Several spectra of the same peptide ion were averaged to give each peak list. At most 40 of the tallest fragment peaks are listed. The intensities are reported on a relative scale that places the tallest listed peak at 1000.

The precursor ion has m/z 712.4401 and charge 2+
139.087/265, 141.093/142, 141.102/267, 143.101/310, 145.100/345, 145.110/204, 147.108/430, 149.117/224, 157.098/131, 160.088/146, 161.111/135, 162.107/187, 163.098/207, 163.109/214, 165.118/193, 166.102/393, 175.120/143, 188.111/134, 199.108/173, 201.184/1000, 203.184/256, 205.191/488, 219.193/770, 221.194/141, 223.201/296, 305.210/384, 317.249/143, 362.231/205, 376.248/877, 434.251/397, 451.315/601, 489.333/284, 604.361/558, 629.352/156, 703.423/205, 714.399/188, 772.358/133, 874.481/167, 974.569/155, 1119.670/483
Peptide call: [+304.2054]-AIDVNGVK[+304.2054]
Confidence: 0.99
Alternative assignments: none close
Modifications: an iTRAQ 8-plex tag on the N-terminus and an iTRAQ 8-plex tag on K8; Calculated monoisotopic mass: 1422.8656 Da; Share of listed intensity explained: 25%; Backbone bonds with an ion: 6 of 7; Taxon: Escherichia coli
Peak assignments:
| m/z | ion |
|---|---|
| 305.210 | cleaved tag |
| 376.248 | b1 |
| 451.315 | y1 |
| 489.333 | b2 |
| 604.361 | b3 |
| 703.423 | b4 |
| 874.481 | b6 |

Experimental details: Source species: Escherichia coli. Precursors were fragmented using HCD.